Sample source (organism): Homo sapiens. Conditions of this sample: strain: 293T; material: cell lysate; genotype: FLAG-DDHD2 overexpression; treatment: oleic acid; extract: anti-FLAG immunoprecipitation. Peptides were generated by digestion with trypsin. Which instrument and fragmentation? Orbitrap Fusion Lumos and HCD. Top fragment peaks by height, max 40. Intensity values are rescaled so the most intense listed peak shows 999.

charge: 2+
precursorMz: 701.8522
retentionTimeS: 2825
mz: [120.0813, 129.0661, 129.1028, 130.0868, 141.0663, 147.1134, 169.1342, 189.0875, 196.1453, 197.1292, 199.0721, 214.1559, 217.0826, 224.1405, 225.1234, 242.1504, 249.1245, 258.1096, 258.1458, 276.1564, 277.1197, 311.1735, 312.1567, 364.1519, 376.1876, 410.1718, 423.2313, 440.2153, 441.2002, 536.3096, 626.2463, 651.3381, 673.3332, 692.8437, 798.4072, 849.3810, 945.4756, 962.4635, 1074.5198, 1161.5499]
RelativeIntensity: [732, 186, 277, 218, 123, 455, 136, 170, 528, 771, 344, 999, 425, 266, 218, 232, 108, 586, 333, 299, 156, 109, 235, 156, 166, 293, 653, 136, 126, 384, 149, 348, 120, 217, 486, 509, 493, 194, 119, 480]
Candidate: QLSEFFDIFEK
Probability correct: 99%
Runners-up: none
Modifications: none
Calculated mass: 1401.6816 Da
Precursor error: +5.9 ppm
Explained intensity: 75%
Neutral mass: 1401.690 Da
Cleavage: one end was not made by the enzyme
Order taken from the database: Q1-L2, I8-F9
Annotation:
| m/z | ion |
|---|---|
| 120.0813 | immonium F |
| 129.1028 | y1-18 |
| 130.0868 | y1-17 |
| 147.1134 | y1 |
| 189.0875 | internal SE-28 |
| 199.0721 | internal SE-18 |
| 214.1559 | a2 |
| 217.0826 | internal SE |
| 224.1405 | b2-18 |
| 225.1234 | b2-17 |
| 242.1504 | b2 |
| 249.1245 | internal EF-28 |
| 258.1458 | y2-18 |
| 276.1564 | y2 |
| 277.1197 | internal EF |
| 311.1735 | b3-18 |
| 312.1567 | b3-17 |
| 364.1519 | internal SEF |
| 376.1876 | internal FDI |
| 410.1718 | internal FFD |
| 440.2153 | b4-18 |
| 441.2002 | b4-17 |
| 536.3096 | y4 |
| 651.3381 | y5 |
| 692.8437 | p-18^2 |
| 798.4072 | y6 |
| 849.3810 | b7-18 |
| 945.4756 | y7 |
| 962.4635 | b8-18 |
| 1074.5198 | y8 |
| 1161.5499 | y9 |